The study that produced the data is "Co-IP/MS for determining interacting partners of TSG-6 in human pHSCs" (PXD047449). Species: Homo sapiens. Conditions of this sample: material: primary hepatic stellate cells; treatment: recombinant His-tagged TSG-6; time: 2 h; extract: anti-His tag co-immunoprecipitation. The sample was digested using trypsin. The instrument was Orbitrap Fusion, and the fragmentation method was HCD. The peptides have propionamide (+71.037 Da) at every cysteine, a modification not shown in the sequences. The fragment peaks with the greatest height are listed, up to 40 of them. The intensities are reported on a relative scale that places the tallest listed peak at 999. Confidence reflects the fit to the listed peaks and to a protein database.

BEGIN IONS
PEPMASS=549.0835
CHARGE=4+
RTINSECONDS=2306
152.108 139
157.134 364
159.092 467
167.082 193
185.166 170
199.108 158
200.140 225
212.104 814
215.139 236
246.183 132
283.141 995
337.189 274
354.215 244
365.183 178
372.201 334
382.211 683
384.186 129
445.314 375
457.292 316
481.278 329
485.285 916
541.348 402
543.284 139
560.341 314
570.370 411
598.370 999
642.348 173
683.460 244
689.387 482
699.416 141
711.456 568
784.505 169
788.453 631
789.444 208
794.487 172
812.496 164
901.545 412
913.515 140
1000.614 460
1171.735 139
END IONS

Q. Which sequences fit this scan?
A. SRQLLLTPNAVVIVEDAKVK
Est. probability: 0.99

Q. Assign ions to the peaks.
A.
mz,ion
199.11,internal-TP
200.14,internal-AK
212.10,internal-PN
215.14,internal-LT
246.18,y2
283.14,internal-PNA
372.20,b3
382.21,internal-PNAV
445.31,y4
457.29,a4
481.28,internal-PNAVV
485.29,b4
560.34,y5
598.37,b5
683.46,a6
689.39,y6
711.46,b6
784.51,a7
788.45,y7
794.49,b7-H2O
812.50,b7
901.55,y8
1000.61,y9

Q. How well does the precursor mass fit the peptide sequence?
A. Calculated m/z 549.0796 implies an error of +7.1 ppm.

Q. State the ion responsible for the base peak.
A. It is b5 at m/z 598.370: the first 5 residues (SRQLL), charge 1+.